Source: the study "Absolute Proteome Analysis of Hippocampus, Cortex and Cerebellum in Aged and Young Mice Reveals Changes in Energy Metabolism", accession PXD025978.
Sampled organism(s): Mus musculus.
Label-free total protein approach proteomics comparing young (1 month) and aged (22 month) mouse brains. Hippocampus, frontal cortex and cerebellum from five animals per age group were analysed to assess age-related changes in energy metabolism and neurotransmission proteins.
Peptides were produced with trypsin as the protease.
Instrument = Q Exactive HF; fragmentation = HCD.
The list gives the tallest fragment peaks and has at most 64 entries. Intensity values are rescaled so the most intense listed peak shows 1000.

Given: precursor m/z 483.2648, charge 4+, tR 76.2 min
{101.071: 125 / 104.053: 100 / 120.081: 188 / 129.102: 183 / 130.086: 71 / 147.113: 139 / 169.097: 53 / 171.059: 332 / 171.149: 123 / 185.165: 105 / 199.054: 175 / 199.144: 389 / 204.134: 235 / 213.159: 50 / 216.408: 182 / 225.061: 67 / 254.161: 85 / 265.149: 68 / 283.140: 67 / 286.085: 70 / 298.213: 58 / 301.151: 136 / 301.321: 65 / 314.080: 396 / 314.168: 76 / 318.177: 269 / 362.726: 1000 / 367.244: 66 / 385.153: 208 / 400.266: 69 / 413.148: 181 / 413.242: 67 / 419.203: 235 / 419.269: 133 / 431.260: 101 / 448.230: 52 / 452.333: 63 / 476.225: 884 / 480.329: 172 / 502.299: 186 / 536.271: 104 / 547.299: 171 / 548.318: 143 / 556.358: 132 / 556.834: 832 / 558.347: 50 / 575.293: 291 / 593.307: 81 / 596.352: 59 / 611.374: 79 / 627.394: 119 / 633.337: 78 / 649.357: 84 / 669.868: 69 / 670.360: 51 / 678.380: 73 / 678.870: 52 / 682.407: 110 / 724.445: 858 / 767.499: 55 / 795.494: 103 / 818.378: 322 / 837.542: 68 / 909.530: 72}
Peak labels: {"147.113": "y1+ +K", "204.134": "y2+ +G", "318.177": "y3+ +N", "431.260": "y4+ +I", "502.299": "y5+ +A", "633.337": "y6+ +M", "556.834": "y10++", "678.380": "y12++ +QD", "419.203": "b3+ +RFD", "476.225": "b4+ +G", "575.293": "b5+ +V", "818.378": "b7+ +QD", "536.271": "b9++ +PR", "649.357": "b11++ +IL", "129.102": "y1-H2O+", "130.086": "y1-NH3+", "301.151": "y3-NH3+", "548.318": "y10-NH3++", "669.868": "y12-NH3++", "448.230": "a4+", "547.299": "a5+", "254.161": "internal PR", "367.244": "internal PRI", "480.329": "internal PRIL", "611.374": "internal PRILM", "682.407": "internal PRILMA", "101.071": "imm(Q)", "104.053": "imm(M)", "120.081": "imm(F)"}
Ranked matches:
  RFDGVQDPRILMAINGK (99%)
PTMs: none; Chemical formula: C84H140N26O24S; Calculated monoisotopic mass: 1929.0255 Da; Mass error: +2.4 ppm; Backbone bonds with an ion: 11 of 16; Protein match: Membrane-associated progesterone receptor component 1 (Pgrmc1, O55022); Observed mass: 1929.030 Da